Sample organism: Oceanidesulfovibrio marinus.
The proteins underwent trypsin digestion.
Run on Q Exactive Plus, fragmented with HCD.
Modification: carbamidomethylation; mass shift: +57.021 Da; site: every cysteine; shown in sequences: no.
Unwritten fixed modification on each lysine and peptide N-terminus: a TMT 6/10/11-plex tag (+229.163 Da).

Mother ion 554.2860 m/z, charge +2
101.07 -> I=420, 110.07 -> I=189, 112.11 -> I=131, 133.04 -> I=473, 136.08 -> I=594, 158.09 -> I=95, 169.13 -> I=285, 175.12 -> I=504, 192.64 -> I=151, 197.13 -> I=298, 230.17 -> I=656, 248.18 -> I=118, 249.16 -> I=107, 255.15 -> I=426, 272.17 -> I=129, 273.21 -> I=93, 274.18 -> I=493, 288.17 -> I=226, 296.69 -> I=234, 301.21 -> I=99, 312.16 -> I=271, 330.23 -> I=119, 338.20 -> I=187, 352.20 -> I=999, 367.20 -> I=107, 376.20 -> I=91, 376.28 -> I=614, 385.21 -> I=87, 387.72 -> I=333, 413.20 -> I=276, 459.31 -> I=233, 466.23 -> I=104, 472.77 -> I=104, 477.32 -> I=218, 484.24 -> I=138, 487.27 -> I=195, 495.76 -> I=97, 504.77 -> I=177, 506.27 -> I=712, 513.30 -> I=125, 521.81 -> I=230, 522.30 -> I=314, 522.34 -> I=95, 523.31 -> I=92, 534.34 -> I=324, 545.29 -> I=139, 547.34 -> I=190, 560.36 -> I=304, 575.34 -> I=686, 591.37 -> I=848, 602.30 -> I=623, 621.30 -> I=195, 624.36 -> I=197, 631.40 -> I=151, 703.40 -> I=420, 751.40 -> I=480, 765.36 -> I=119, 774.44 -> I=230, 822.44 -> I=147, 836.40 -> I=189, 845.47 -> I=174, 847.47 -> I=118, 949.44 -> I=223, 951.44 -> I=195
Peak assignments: immonium Y 136.08, y1-NH3 158.09, y1 175.12, tag ion 230.17, y2-NH3 255.15, y2 272.17, a1 273.21, b1 301.21, b3 487.27, y4 506.27, b4 602.30, y5 621.30, b5 765.36, b6 836.40
ID: AADDYAPR - firm
Modifications: only the fixed ones
Formula: C45[13C]4H75N12[15N]O16
Monoisotopic mass: 1106.5559 Da
Error: +1.4 ppm
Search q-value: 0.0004
Protein match: NAD(P)-dependent oxidoreductase (DQK91_14375, A0A6P1ZEQ8)
Position in protein: 223-230
Neutral mass: 1106.557 Da
Termini: one end was not made by the enzyme
Order taken from the database: A2-D3